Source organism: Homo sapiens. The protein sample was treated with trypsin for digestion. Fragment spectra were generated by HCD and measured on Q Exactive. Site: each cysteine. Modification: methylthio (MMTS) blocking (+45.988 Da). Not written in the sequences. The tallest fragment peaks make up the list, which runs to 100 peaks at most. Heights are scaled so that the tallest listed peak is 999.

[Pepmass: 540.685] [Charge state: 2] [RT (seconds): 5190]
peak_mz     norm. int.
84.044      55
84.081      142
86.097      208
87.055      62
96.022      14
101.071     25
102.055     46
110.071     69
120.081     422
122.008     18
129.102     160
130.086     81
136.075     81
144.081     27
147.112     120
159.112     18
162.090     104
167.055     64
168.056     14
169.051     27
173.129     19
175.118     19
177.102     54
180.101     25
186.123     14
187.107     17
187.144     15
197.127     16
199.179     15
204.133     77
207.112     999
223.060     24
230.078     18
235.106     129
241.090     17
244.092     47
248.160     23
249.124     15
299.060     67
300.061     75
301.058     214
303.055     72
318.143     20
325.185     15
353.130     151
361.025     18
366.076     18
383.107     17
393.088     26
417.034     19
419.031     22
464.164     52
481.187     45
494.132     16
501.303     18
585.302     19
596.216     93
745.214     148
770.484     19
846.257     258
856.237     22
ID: SFTCDQCGK
Posterior probability: 99%
Formula: C41H65N11O15S4; Cleavages seen: 7 of 8; Protein: Zinc finger and BTB domain-containing protein 24 (ZBTB24, O43167); Location: 377-385; Residues the ladder does not order: S1-F2
Assignments: 84.044 imm. Q-NH3; 84.081 imm. K-NH3; 101.071 imm. Q; 120.081 imm. F; 129.102 y1-H2O; 130.086 y1-NH3; 147.112 y1; 186.123 y2-H2O; 187.107 y2-NH3; 204.133 y2; 207.112 a2; 235.106 b2; 244.092 int. DQ; 249.124 int. FT; 318.143 b3-H2O; 353.130 y3; 366.076 int. TCD; 393.088 int. CDQ; 464.164 y4-NH3; 481.187 y4; 494.132 int. TCDQ; 596.216 y5; 745.214 y6; 846.257 y7